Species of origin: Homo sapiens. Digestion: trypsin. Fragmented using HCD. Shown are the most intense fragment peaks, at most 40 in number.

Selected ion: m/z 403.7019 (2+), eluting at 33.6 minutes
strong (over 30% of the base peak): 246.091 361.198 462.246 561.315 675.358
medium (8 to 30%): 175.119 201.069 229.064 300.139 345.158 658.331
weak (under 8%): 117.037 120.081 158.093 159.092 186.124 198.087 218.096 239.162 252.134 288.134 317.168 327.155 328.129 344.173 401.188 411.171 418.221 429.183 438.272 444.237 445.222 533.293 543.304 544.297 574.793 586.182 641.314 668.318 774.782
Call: MNVTWR, near certain, 99%
Modified residues: none
Formula: C35H55N11O9S
Precursor error: -1.5 ppm
Matched intensity: 88%
Bonds covered: 5 of 5
Residues the ladder does not order: none
Ion assignments: 158.093: y1-NH3, 159.092: immonium W, 175.119: y1, 218.096: a2, 229.064: b2-NH3, 246.091: b2, 288.134: int TW, 328.129: b3-NH3, 344.173: y2-NH3, 345.158: b3, 361.198: y2, 429.183: b4-NH3, 444.237: y3-H2O, 445.222: y3-NH3, 462.246: y3, 543.304: y4-H2O, 561.315: y4, 658.331: y5-NH3, 675.358: y5